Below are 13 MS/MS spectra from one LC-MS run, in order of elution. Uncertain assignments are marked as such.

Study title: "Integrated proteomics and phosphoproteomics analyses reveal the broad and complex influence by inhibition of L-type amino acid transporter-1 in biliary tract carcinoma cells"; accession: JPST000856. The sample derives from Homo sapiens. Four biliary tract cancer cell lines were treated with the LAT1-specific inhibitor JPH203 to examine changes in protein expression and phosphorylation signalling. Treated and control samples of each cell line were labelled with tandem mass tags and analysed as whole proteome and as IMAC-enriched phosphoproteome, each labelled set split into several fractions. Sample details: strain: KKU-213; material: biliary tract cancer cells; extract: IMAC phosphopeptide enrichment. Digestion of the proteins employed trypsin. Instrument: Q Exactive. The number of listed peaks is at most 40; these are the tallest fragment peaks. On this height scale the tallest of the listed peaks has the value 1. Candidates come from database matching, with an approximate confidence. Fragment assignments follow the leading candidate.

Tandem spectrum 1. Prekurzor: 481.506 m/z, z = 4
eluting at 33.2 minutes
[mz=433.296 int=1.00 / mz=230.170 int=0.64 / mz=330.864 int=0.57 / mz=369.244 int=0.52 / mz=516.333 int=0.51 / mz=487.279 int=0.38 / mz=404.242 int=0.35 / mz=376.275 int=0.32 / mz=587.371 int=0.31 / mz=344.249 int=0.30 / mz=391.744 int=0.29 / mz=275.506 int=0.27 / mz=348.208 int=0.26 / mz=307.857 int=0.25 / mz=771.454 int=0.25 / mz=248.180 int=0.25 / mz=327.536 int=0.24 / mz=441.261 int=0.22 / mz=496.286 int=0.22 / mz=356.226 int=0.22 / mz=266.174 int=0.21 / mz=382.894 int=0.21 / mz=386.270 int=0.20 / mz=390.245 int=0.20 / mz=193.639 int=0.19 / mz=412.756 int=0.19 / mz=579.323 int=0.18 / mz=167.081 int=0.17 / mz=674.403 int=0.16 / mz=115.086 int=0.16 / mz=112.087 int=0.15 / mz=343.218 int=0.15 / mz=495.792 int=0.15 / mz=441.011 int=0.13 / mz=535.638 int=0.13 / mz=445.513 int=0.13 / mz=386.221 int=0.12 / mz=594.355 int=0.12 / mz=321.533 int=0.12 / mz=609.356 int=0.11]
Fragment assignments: y1 +K[+229.1629] 376.28, y2 +G 433.30, b1 +[+229.1629]-R 386.27, b1^2 193.64, b6^2 412.76, b6^3 275.51, b7^3 +P 307.86, y3-CH4SO 516.33, y4-CH4SO 587.37, y5-CH4SO 674.40, y6-CH4SO 771.45, y9-H3PO4^2 579.32, b4-NH3 594.36, b6-NH3^2 404.24, b8-H3PO4^2 495.79, imm(R-NH3) 112.09, tag ion 230.17
Matches:
1. [+229.1629]-RPAGGRPS[+79.9663]PSAM[+15.9949]GK[+229.1629] - fairly confident
Molecular formula: C72[13C]8H138N23[15N]2O25PS
Species: Homo sapiens
Observed mass: 1921.995 Da

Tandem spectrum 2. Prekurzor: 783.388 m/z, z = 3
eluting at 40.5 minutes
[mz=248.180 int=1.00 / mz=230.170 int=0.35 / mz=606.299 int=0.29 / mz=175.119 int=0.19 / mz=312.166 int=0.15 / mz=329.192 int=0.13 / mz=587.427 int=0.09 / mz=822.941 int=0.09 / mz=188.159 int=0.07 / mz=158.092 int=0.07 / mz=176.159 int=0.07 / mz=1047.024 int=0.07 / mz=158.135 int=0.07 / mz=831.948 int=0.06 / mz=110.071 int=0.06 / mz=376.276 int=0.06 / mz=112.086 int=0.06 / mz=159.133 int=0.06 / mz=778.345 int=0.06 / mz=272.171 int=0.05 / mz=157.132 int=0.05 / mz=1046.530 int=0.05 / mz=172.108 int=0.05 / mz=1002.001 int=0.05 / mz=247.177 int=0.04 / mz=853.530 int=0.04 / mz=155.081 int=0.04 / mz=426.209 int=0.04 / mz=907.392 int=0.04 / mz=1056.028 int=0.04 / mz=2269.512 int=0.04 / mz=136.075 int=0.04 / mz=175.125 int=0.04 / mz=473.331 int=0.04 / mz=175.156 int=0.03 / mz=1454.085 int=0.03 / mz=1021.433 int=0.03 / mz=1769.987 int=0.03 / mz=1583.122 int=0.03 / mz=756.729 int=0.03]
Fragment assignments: no ion series assigned
Matches: no reliable match
Observed mass: 2347.142 Da

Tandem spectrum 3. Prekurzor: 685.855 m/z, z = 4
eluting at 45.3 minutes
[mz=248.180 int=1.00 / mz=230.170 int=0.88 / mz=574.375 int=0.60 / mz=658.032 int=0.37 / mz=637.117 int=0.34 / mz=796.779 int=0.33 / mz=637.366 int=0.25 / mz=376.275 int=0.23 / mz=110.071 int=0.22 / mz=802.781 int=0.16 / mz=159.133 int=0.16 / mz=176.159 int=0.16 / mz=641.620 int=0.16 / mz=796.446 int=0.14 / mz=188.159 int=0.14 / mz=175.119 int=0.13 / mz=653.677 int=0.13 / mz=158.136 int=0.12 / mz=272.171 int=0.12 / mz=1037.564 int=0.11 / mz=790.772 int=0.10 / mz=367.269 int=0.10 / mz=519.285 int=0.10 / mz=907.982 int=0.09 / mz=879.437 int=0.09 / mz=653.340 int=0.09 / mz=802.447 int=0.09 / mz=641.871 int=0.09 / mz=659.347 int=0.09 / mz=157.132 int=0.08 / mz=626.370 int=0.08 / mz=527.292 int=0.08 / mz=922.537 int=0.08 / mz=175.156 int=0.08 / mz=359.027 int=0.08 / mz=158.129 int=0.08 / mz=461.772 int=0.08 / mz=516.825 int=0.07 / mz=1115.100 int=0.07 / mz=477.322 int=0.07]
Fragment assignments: no ion series assigned
Matches: unassigned
Observed mass: 2739.391 Da

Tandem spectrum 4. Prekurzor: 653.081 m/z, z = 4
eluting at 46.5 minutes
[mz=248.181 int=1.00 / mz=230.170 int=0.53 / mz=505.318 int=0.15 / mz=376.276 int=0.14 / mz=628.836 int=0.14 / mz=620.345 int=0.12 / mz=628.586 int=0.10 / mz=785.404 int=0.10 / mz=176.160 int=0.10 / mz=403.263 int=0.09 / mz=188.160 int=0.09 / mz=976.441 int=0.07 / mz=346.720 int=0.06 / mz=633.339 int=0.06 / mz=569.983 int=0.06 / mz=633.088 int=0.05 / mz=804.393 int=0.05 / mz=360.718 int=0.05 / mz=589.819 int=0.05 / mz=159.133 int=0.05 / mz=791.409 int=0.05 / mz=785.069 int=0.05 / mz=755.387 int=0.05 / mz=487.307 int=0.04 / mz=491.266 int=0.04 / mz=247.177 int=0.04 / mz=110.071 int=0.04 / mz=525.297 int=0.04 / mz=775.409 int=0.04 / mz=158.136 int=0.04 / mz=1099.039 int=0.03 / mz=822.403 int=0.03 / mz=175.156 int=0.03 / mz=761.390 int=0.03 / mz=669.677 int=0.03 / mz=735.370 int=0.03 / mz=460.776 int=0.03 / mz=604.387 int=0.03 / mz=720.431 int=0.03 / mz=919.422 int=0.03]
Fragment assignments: no ion series assigned
Matches: unidentified
Observed mass: 2608.295 Da

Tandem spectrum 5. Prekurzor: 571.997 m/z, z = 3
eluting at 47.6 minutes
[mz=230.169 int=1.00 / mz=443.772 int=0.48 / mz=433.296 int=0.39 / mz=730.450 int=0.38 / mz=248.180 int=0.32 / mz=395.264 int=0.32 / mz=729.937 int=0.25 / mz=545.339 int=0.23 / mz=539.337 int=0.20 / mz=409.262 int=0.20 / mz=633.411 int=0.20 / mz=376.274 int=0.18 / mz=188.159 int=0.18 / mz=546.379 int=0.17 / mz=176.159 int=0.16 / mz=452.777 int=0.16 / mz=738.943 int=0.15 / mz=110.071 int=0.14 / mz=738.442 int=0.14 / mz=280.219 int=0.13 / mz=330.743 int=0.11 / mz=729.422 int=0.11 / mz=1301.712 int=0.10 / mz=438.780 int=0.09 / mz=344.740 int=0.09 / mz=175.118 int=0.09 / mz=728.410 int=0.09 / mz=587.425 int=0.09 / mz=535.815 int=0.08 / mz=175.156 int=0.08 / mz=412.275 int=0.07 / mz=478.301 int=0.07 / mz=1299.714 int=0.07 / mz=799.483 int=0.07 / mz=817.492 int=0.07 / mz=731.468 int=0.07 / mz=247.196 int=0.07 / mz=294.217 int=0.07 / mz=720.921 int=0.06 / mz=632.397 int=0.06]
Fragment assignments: y1 +K[+229.1629] 376.27, y2 +G 433.30, y3 +L 546.38, y4 +S 633.41, b1 +[+229.1629]-K[+229.1629] 587.43, b1^2 294.22, b2^2 +T 344.74, b3^2 +E 409.26, y6-H3PO4 799.48, b4-H3PO4^2 443.77, b6-H3PO4^2 535.82, parent-H3PO4^3 539.34, tag ion 230.17
Matches:
1. [+229.1629]-K[+229.1629]TES[+79.9663]PSLGK[+229.1629] - confident
Molecular formula: C64[13C]12H132N14[15N]3O24P
Species: Homo sapiens
Observed mass: 1712.969 Da

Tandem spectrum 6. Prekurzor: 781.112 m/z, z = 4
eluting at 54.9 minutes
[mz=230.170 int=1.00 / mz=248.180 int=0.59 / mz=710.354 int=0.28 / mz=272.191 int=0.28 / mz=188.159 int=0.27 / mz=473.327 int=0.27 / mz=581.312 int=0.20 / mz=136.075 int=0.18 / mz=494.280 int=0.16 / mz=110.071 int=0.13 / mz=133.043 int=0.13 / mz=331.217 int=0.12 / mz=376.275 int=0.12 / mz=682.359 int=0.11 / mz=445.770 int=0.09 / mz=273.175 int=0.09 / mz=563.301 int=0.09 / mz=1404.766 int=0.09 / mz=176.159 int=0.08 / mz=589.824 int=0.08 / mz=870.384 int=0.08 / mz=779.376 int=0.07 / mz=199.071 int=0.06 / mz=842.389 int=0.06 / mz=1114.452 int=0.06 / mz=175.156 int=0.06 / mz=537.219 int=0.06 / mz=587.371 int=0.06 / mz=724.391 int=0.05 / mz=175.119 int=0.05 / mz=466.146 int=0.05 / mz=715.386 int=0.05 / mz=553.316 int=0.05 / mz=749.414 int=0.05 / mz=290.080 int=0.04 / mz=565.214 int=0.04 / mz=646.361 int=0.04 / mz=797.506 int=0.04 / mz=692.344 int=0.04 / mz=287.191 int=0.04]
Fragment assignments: no ion series assigned
Matches: unassigned
Observed mass: 3120.419 Da

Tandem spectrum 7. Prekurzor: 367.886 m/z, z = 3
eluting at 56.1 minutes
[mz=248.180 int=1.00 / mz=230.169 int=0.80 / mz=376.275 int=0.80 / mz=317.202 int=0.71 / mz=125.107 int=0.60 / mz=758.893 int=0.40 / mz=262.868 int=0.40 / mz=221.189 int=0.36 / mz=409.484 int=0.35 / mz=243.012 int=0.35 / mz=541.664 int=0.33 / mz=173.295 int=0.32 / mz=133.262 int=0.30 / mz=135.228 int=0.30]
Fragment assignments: y1 +K[+229.1629] 376.28, b1 +[+229.1629]-S 317.20, tag ion 230.17
Matches:
1. [+229.1629]-SAGSGHK[+229.1629] - tentative
Observed mass: 1100.636 Da

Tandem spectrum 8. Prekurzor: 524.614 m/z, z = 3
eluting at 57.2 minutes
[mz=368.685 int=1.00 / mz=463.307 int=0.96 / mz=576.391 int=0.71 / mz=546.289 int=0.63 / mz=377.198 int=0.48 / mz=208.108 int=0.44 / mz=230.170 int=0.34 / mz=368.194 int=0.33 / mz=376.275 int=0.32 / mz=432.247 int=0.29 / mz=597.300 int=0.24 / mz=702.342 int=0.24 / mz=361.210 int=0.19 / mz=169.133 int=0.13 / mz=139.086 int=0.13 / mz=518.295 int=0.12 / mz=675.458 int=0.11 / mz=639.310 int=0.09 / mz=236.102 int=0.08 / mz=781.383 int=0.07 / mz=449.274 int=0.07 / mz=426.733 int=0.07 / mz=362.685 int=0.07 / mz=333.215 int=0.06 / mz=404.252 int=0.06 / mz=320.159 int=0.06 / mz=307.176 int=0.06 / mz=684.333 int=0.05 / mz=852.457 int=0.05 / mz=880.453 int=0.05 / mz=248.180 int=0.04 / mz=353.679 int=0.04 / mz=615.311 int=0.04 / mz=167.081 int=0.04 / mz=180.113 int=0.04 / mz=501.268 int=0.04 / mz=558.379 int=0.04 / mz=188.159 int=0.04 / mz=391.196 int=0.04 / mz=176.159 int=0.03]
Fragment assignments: y1 +K[+229.1629] 376.28, y2 +S 463.31, y3 +L 576.39, y4 +V 675.46, b1 +[+229.1629]-M 361.21, b2 +A 432.25, b3 +N 546.29, y3-H2O 558.38, b4-H2O 615.31, b5-H3PO4 702.34, a1 333.22, a2 404.25, a3 518.30, tag ion 230.17
Matches:
1. [+229.1629]-MANSS[+79.9663]PVLSK[+229.1629] - fairly confident
2. [+229.1629]-MANS[+79.9663]SPVLSK[+229.1629] - doubtful
The doubt is over which residue is modified.
Molecular formula: C59[13C]8H117N14[15N]2O22PS
Species: Homo sapiens
Observed mass: 1570.820 Da

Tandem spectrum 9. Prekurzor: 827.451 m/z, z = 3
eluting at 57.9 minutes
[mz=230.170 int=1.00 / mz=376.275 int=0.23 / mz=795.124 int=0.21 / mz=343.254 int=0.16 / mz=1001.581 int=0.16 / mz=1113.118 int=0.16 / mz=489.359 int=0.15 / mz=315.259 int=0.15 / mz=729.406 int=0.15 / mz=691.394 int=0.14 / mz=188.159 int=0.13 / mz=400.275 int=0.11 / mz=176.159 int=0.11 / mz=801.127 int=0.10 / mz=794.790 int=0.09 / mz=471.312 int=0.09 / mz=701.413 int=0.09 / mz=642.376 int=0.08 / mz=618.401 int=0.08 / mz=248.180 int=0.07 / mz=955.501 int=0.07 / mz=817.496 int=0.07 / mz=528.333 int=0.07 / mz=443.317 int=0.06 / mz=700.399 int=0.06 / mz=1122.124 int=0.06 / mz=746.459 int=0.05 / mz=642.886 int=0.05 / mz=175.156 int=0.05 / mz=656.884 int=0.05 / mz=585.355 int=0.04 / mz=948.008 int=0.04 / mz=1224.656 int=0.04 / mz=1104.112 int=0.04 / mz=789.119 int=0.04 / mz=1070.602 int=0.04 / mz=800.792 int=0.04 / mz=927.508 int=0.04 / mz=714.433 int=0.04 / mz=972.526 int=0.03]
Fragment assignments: y1 +K[+229.1629] 376.28, y2 +L 489.36, y3 +E 618.40, y4 +Q 746.46, y5 +A 817.50, y7 +PS 1001.58, b1 +[+229.1629]-L 343.25, b2 +G 400.28, b3 +A 471.31, b4 +G 528.33, b5 +G 585.36, b6 +G 642.38, b7 +S 729.41, b9 +PE 955.50, b10^2 +K[+229.1629] 656.88, y8-H3PO4 1070.60, y9-H3PO4^2 714.43, b11-H3PO4^2 691.39, a1 315.26, a3 443.32, a7 701.41, a9 927.51, parent-H3PO4^3 794.79, tag ion 230.17, parent-H3PO4^3 iso1 795.12
Matches:
1. [+229.1629]-LGAGGGSPEK[+229.1629]S[+79.9663]PSAQELK[+229.1629] - confident
Molecular formula: C96[13C]12H182N24[15N]3O36P
Species: Homo sapiens
Observed mass: 2479.331 Da

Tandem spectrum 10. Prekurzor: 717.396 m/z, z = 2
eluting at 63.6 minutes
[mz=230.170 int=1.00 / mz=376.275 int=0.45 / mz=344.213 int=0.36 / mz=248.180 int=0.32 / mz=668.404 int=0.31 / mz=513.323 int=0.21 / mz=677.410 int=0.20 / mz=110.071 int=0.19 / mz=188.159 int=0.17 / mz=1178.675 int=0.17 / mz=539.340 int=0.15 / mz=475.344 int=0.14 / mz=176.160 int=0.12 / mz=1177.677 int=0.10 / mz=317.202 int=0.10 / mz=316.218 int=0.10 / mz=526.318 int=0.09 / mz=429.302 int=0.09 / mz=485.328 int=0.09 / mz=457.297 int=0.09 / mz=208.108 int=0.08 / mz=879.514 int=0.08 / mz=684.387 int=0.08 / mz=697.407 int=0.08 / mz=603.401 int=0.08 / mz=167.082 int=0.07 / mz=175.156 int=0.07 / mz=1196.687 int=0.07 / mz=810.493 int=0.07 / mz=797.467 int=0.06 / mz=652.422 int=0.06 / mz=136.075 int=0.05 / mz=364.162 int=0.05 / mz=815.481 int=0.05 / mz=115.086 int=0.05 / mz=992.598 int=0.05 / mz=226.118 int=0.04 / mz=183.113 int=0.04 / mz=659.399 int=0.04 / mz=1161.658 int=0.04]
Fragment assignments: y1 +K[+229.1629] 376.28, y2 +Y 539.34, y3 +L 652.42, y5 +GT 810.49, b1 +[+229.1629]-N 344.21, b2 +I 457.30, y6-H3PO4 879.51, y7-H3PO4 992.60, b3-H3PO4 526.32, b5-H3PO4 684.39, b6-H3PO4 797.47, a1 316.22, a2 429.30, parent-H3PO4^2 668.40, imm(Y) 136.08, tag ion 230.17
Matches:
1. [+229.1629]-NIS[+79.9663]GTLYK[+229.1629] - confident
Molecular formula: C56[13C]8H107N12[15N]2O20P
Species: Homo sapiens
Observed mass: 1432.777 Da

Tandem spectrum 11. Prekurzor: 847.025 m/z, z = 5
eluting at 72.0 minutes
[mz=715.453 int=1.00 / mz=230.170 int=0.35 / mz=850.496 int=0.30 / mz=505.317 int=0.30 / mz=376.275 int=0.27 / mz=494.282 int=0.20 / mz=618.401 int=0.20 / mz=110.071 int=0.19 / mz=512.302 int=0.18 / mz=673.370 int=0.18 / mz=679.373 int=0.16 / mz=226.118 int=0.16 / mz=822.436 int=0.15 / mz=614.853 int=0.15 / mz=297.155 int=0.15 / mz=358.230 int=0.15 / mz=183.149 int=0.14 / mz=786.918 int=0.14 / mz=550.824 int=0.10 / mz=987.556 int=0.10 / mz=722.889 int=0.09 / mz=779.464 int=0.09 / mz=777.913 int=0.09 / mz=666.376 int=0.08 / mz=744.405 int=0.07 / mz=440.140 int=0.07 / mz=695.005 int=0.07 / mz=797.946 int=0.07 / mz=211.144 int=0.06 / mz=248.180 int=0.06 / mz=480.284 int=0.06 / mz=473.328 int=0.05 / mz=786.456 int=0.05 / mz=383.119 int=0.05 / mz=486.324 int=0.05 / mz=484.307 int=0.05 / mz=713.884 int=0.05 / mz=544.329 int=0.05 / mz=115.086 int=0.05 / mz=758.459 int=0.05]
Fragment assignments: y1 +K[+229.1629] 376.28, y2 +E 505.32, y3 +L 618.40, y4 +P 715.45, y4^2 358.23, b4 512.30, b6 +PG 666.38, b7 +L 779.46, b8 +A 850.50, b9 +H 987.56, b9^2 494.28, b10^2 +L 550.82, b11^2 +Q 614.85, b12^2 +E 679.37, b13^2 +S 722.89, b14^2 +Q 786.92, b15^2 +A 822.44, b13-H2O^2 713.88, b14-H2O^2 777.91, a4 484.31, internal PL-CO 183.15, internal PL 211.14, internal PQ 226.12, internal APQ 297.16, internal GK[+229.1629]A 486.32, internal EGK[+229.1629] 544.33, internal EEGK[+229.1629] 673.37, imm(H) 110.07, tag ion 230.17
Matches:
1. [+229.1629]-GPGAPGLAHLQESQAGS[+79.9663]DT[+79.9663]DVEEGK[+229.1629]APQAVPLEK[+229.1629] - leaning
2. [+229.1629]-GPGAPGLAHLQES[+79.9663]QAGS[+79.9663]DTDVEEGK[+229.1629]APQAVPLEK[+229.1629] - doubtful
3. [+229.1629]-GPGAPGLAHLQES[+79.9663]QAGSDT[+79.9663]DVEEGK[+229.1629]APQAVPLEK[+229.1629] - doubtful
The doubt is over which residue is modified.
Species: Homo sapiens
Observed mass: 4230.089 Da

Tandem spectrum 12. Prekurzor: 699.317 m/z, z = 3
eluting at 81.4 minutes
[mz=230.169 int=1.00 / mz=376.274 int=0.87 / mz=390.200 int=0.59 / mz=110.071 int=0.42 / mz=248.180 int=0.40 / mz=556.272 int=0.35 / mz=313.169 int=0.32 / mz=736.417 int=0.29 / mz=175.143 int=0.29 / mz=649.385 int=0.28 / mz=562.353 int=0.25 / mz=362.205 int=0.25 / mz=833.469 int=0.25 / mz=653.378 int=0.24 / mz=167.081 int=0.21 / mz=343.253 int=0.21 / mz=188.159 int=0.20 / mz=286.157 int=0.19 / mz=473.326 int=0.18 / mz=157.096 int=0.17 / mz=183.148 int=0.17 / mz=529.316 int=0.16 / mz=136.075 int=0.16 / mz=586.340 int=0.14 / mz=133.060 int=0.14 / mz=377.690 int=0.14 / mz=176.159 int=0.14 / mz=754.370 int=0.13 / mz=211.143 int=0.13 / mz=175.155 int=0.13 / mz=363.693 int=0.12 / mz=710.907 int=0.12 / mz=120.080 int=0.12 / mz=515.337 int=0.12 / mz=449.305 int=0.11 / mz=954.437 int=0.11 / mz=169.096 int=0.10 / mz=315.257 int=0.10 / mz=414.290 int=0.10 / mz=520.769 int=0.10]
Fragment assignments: no ion series assigned
Matches: not identified
Observed mass: 2094.929 Da

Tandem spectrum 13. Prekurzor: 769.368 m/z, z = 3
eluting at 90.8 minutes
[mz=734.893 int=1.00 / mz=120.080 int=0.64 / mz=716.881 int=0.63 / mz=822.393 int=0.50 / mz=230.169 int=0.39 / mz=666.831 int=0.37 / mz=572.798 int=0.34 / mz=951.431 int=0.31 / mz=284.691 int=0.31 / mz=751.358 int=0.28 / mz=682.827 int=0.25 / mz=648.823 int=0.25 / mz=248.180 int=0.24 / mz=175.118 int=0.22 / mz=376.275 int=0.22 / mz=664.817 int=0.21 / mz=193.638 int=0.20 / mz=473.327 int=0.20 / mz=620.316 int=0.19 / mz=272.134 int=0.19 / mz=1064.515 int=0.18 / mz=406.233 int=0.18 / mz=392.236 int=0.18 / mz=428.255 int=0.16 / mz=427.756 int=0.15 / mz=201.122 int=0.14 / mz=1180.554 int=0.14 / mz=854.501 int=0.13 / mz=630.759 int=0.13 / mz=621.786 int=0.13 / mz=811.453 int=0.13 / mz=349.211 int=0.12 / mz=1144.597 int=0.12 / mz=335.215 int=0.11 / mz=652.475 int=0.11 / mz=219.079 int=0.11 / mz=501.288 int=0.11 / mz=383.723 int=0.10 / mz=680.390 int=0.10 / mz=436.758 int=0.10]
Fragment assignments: y1 +R 175.12, y5 620.32, y6 +M 751.36, y7 +A 822.39, y8 +E 951.43, y9 +L 1064.52, b1^2 +[+229.1629]-R 193.64, b8^2 621.79, y2-NH3 272.13, b3-H3PO4^2 284.69, b4-H3PO4^2 349.21, b5-H3PO4 811.45, b5-H3PO4^2 406.23, b8-H3PO4 1144.60, b8-H3PO4^2 572.80, internal MS 219.08, imm(F) 120.08, tag ion 230.17
Matches:
1. [+229.1629]-RLS[+79.9663]ENAFDLEAMSMLNR - confident
Molecular formula: C91[13C]4H158N26[15N]O33PS2
Species: Homo sapiens
Observed mass: 2305.082 Da